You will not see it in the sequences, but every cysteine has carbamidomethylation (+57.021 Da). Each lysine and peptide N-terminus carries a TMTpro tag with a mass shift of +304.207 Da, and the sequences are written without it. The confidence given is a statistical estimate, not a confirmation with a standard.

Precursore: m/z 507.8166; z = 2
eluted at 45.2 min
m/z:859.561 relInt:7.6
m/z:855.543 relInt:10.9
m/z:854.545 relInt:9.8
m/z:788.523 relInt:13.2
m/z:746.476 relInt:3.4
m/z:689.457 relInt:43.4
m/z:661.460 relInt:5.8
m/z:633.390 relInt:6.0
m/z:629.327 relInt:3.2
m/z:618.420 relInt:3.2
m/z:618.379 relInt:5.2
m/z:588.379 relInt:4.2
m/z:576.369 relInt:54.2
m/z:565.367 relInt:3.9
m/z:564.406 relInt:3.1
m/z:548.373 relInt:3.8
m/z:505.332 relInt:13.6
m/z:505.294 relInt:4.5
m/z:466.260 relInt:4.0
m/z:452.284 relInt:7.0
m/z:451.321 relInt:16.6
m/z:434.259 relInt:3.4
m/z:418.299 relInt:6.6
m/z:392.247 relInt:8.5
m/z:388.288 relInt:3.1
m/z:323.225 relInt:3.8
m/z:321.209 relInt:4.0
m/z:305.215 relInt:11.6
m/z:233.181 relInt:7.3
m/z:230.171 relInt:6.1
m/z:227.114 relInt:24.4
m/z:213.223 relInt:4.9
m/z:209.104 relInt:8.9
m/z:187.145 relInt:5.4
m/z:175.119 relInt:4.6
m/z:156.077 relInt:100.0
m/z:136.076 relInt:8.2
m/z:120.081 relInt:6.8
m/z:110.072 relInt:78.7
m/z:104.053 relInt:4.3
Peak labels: {"156.077": "y1", "110.072": "Imm-H", "576.369": "b3", "689.457": "b4", "227.114": "y2", "505.332": "b2", "788.523": "b5", "305.215": "cleaved tag", "209.104": "y2-H2O", "392.247": "b1", "859.561": "b6", "661.460": "a4", "548.373": "a3"}
Top candidate: SLALVAH, 99%
PTMs: only the fixed ones | Theoretical neutral mass: 1013.6194 Da | Explained intensity: 71% | Residues whose order the peaks leave open: none

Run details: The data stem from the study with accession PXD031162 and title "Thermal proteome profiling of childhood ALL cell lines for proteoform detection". The sample under study is from Homo sapiens. The sample: material: cells; health: childhood B cell precursor acute lymphoblastic leukemia; extract: soluble protein after heat treatment; fraction: 55. Protease for the digest: trypsin. The measurements used Q Exactive HF as the mass spectrometer and HCD for fragmentation.